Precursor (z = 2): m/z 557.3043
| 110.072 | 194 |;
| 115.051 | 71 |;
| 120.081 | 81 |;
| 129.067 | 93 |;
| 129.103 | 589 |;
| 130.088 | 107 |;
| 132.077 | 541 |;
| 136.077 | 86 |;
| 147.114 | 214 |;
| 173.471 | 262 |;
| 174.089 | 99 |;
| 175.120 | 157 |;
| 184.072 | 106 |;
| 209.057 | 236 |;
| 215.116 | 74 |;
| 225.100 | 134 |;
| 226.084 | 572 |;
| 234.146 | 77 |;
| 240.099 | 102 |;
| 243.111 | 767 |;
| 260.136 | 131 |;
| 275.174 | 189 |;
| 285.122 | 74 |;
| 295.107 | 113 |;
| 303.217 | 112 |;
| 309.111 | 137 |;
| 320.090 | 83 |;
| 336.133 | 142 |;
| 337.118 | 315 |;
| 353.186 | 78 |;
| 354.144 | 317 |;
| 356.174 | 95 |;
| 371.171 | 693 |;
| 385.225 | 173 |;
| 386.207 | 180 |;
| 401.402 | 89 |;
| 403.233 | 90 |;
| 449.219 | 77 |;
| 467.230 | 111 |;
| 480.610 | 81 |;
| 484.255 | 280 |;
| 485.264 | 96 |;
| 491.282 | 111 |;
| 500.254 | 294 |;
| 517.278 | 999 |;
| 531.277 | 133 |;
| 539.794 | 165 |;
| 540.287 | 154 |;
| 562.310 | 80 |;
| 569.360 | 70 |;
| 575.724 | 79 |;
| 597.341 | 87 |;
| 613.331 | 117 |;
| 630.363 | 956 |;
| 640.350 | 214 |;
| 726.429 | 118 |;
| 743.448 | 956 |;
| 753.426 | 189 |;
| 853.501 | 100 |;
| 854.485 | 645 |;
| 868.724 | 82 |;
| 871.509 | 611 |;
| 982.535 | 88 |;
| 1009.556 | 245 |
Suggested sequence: NQQLINQQK - 99%
Theoretical neutral mass: 1112.5938 Da; Share of listed intensity explained: 64%; Backbone bonds with an ion: 7 of 8; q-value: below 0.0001; Neutral mass: 1112.594 Da; Residues whose order the peaks leave open: N1-Q2
Peak assignments:
  517.278 y4
  630.363 y5
  743.448 y6
  243.111 b2
  371.171 b3
  854.485 y7-17
  871.509 y7
  129.103 y1-18
  226.084 b2-17
  354.144 b3-17
  500.254 y4-17
  484.255 b4
  147.114 y1
  275.174 y2
  386.207 y3-17
  385.225 y3-18
  225.100 b2-18
  726.429 y6-17
  613.331 y5-17
  467.230 b4-17
  130.088 y1-17
  403.233 y3
  982.535 y8-17
  597.341 b5
  215.116 a2

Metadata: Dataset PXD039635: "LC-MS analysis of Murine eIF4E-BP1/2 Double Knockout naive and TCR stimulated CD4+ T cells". organism=Mus musculus. The sample: material: CD4+ T cells. Peptides were produced with trypsin as the protease. Mass spectrometer: Orbitrap Fusion.